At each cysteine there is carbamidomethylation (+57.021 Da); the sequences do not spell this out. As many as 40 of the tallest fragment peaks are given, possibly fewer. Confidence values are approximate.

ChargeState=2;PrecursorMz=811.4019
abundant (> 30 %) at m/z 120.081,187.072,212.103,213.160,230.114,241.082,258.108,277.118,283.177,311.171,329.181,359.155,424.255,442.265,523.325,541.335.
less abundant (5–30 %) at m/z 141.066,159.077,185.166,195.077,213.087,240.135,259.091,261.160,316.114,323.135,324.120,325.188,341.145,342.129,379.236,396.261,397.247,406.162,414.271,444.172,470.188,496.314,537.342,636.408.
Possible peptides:
* AGTVLVLFEETQES(fo)A	40%
Neutral mass: 1620.789 Da
What each peak is:
y2-H2O	187.072
b3	230.114
b5-H2O	424.255
b3-H2O	212.103
b4-H2O	311.171
b6-H2O	523.325
b5	442.265
Imm-F	120.081
int(ETQ)	359.155
int(VL)	213.160
int(QE)	258.108
int(FE)	277.118
b4	329.181
b6	541.335
int(EE-H2O)	241.082
int(ETQ-H2O)	341.145
int(GT-H2O)	141.066
int(FEE)	406.162
a5	414.271
y4-H2O	444.172
int(VL-CO)	185.166
y3-H2O	316.114
b7-H2O	636.408
int(EE)	259.091
int(LF)	261.160
int(GT)	159.077

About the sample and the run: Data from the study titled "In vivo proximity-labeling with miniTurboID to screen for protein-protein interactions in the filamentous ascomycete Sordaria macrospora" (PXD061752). The material is from Sordaria macrospora. Sample details: material: mycelium, biotin affinity-enriched proteins; medium: Biomalt maize medium. Digestion was done with trypsin. Instrument | Q Exactive HF. Fragment peaks have been charge-reduced to 1+ wherever their charge could be determined.